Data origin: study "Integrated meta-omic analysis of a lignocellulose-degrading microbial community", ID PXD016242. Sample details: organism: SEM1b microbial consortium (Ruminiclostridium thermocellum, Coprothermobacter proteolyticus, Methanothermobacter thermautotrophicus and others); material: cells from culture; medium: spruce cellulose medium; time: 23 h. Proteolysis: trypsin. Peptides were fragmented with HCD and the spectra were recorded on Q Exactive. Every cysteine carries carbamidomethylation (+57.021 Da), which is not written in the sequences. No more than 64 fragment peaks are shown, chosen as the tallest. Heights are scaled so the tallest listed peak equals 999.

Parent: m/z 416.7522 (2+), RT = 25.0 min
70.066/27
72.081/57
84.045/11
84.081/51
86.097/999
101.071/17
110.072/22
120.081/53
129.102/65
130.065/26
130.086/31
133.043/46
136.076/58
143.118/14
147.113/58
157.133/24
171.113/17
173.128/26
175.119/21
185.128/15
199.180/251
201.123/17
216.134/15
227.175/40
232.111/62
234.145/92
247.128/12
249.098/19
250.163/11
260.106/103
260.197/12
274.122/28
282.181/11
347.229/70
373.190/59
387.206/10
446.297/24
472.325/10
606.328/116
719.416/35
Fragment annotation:
72.08 immonium V
84.08 immonium K-NH3
86.10 immonium L/I
129.10 y1-H2O
130.09 y1-NH3
133.04 immonium C(cam)
147.11 y1
173.13 internal IS-CO
199.18 a2
201.12 internal IS
216.13 y2-H2O
227.18 b2
232.11 internal CV-CO
234.15 y2
260.11 internal CV
274.12 internal LC
347.23 y3
373.19 internal LCV
387.21 b3
446.30 y4
606.33 y5
719.42 y6
Candidates, best first:
  LLCVISK, secure, 99%
Molecular formula: C37H69N9O10S
Theoretical neutral mass: 831.4888 Da
Precursor mass error: +1.2 ppm
Intensity explained: 86%
Precursor neutral mass: 831.490 Da
Stretches of unproven order: none